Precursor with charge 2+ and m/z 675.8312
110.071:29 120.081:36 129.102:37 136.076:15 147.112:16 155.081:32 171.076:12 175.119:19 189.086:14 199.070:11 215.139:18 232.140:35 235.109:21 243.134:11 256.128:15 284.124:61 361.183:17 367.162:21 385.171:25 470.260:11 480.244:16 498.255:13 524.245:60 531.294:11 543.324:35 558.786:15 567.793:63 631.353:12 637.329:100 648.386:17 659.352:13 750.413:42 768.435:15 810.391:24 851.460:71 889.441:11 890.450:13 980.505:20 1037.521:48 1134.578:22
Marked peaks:
175.119 y1 +R
232.140 y2 +G
361.183 y3 +E
524.245 y4 +Y
637.329 y5 +I
750.413 y6 +I
851.460 y7 +T
980.505 y8 +E
1037.521 y9 +G
1134.578 y10 +P
567.793 y10++
558.786 y10-H2O++
199.070 b2-H2O
189.086 a2
155.081 internal-PG
215.139 internal-TI
284.124 internal-PGE
385.171 internal-PGET
498.255 internal-PGETI
136.076 immonium Y
Ranked matches:
* ESPGETIIYEGR	99%
Mods: none
Calculated mass: 1349.6463 Da
Error: +1.1 ppm
Share of listed intensity explained: 65%

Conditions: Sample from Maribacter sp. MAR_2009_72. Sample conditions: strain: MAR_2009_72 (DSM 29384); material: cells; medium: HaHa_100V with 0.3 g/L casamino acids; treatment: galactose; dose: 2 g/L; time: harvest at OD600 0.25. The sample was digested using trypsin. Acquisition: HCD on Q Exactive HF.